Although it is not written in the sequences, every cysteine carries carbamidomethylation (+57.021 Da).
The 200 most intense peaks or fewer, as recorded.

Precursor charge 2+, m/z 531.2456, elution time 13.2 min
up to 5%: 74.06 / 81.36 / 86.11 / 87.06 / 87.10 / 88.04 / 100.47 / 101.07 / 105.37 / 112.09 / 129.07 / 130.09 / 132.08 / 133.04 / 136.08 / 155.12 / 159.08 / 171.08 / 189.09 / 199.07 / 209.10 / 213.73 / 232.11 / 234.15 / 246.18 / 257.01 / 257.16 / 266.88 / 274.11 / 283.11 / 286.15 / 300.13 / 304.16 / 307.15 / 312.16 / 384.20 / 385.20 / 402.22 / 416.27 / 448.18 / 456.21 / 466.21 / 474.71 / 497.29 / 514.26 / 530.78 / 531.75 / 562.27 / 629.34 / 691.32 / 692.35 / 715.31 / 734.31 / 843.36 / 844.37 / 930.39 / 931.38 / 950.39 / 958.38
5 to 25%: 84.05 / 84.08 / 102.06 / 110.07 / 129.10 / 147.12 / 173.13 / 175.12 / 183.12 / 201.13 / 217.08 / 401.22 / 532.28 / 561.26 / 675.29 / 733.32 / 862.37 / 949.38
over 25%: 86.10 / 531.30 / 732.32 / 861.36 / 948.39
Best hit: ISEGNCPER, confident
Mods: only the fixed ones | Chemical formula: C41H68N14O17S | Precursor error: +15.0 ppm | Explained intensity: 65% | Bond coverage: 8 of 8 | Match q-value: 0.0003 | Precursor neutral mass: 1060.477 Da | Peptide ends: one end was not made by the enzyme | Order not shown by the fragments: none
Annotation: 84.05: Imm-E-H2O, 86.10: Imm-L/I, 87.06: Imm-N, 87.10: Imm-L/I isotope, 102.06: Imm-E, 112.09: Imm-R-NH3, 133.04: Imm-C(cam), 173.13: a2, 175.12: y1, 183.12: b2-H2O, 189.09: internal SE-CO, 199.07: internal SE-H2O, 201.13: b2, 217.08: internal SE, 304.16: y2, 312.16: b3-H2O, 384.20: y3-NH3, 385.20: y3-NH3 isotope, 401.22: y3, 402.22: y3 isotope, 474.71: y8++, 561.26: y4, 675.29: y5, 732.32: y6, 733.32: y6 isotope, 861.36: y7, 862.37: y7 isotope, 930.39: y8-H2O, 931.38: y8-NH3, 948.39: y8

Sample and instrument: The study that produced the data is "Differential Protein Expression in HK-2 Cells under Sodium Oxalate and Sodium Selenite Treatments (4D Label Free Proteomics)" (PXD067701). The sample was sourced from Homo sapiens. Recorded for this sample: strain: HK-2; material: cells. Proteins were cut into peptides with trypsin. Recorded with HCD fragmentation (instrument: Q Exactive).